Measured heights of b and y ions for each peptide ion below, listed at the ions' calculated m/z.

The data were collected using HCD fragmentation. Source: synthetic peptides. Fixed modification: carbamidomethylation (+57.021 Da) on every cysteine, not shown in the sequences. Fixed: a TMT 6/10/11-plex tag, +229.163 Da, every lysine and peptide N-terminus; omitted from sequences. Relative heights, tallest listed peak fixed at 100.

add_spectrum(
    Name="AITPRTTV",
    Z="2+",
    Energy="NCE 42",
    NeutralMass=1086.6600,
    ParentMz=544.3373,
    m_z=[515.339, 414.291, 301.207, 384.750, 787.467, 219.134, 573.336, 674.383, 485.798, 118.086, 435.274, 476.283],
    intensity=[100, 50, 41, 28, 22, 18, 17, 12, 10, 6, 5, 2],
    ann=["b3", "b2", "b1", "b5^2", "y7", "y2", "y5", "y6", "b7^2", "y1", "b6^2", "y4"]
)

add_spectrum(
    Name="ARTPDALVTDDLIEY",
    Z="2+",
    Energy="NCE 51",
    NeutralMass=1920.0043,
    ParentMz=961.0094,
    m_z=[770.436, 182.081, 301.207, 477.782, 457.308, 841.473, 954.557, 527.316, 558.356, 635.354, 655.409, 692.867],
    intensity=[100, 52, 45, 45, 38, 31, 17, 10, 7, 7, 7, 3],
    ann=["b5", "y1", "b1", "b7^2", "b2", "b6", "b7", "b8^2", "b3", "b10^2", "b4", "b11^2"]
)

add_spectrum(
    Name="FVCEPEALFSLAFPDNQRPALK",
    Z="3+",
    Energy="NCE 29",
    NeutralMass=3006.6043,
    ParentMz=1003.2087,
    m_z=[1267.732, 528.330, 765.380, 1122.123, 1062.513, 634.370, 476.307, 377.239, 1316.675, 1266.660, 657.450, 1175.597, 1414.800, 1485.838, 707.904, 1316.194, 917.015, 843.480, 376.276, 636.338, 991.476, 743.422, 1176.088, 1593.818, 973.557, 1009.075, 1055.652, 1186.644, 1740.887, 1322.665, 1685.954, 1952.967, 1409.697, 799.964, 1522.781, 1598.922, 1833.022, 1170.679, 471.308, 489.360, 813.551, 862.433, 1073.597, 1260.133, 1946.106, 407.279],
    intensity=[100, 92, 81, 80, 48, 42, 39, 38, 36, 34, 33, 33, 31, 28, 26, 26, 22, 21, 20, 20, 20, 19, 17, 17, 16, 16, 16, 16, 15, 14, 13, 13, 10, 9, 7, 7, 7, 6, 4, 4, 3, 3, 3, 3, 3, 2],
    ann=["y9", "y7^2", "b4", "y18^2", "b7", "y9^2", "b2", "b1", "b21^2", "y20^2", "y4", "b8", "y10", "y11", "y10^2", "y21^2", "y14^2", "y13^2", "y1", "b3", "b6", "y11^2", "b18^2", "b12", "y15^2", "y16^2", "y7", "y19^2", "b13", "b9", "y13", "b15", "b10", "y12^2", "b11", "y12", "y14", "y8", "y6^2", "y2", "y5", "b5", "y17^2", "b20^2", "y15", "y5^2"]
)